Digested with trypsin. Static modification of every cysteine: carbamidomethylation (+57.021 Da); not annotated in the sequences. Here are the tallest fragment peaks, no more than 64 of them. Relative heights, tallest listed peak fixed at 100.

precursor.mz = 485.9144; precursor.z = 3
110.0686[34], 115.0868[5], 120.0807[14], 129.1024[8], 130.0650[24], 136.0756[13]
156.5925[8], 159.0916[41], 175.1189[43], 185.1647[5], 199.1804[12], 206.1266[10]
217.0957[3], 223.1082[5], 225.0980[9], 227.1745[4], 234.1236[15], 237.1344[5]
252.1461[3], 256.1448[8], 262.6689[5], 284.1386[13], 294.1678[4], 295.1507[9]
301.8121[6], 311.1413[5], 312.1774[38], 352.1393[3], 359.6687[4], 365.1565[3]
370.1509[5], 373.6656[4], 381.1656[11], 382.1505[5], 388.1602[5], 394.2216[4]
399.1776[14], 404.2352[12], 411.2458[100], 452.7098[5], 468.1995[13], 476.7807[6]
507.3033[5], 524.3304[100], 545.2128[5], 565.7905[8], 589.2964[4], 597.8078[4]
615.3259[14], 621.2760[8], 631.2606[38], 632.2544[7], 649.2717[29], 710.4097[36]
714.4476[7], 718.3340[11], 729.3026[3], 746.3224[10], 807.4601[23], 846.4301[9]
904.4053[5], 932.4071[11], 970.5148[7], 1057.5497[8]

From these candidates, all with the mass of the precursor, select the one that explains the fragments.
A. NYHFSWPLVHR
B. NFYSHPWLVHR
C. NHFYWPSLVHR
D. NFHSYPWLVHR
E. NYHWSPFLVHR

D = NFHSYPWLVHR. Matched fragment ions of the b and y series: 11 for A, 15 for B, 10 for C, 17 for D and 8 for E.

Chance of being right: 0.99
Assigned peaks: 120.08 immonium F, 136.08 immonium Y, 156.59 y2++, 159.09 immonium W, 175.12 y1, 206.13 y3++, 225.10 int HS, 234.12 a2, 237.13 int VH, 256.14 int PW-CO, 262.67 y4++, 284.14 int PW, 294.17 y2-H2O, 295.15 y2-NH3, 312.18 y2, 365.16 b6-NH3++, 370.15 int HSY-H2O, 373.67 b6++, 381.17 b3-H2O, 382.15 b3-NH3, 388.16 int HSY, 394.22 y3-NH3, 399.18 b3, 404.24 y6++, 411.25 y3, 468.20 b4-H2O, 507.30 y4-NH3, 524.33 y4, 589.30 y9-NH3++, 597.81 y9++, 621.28 a5, 631.26 b5-H2O, 649.27 b5, 710.41 y5, 718.33 a6, 729.30 b6-NH3, 746.32 b6, 807.46 y6, 904.41 a7, 932.41 b7, 1057.55 y8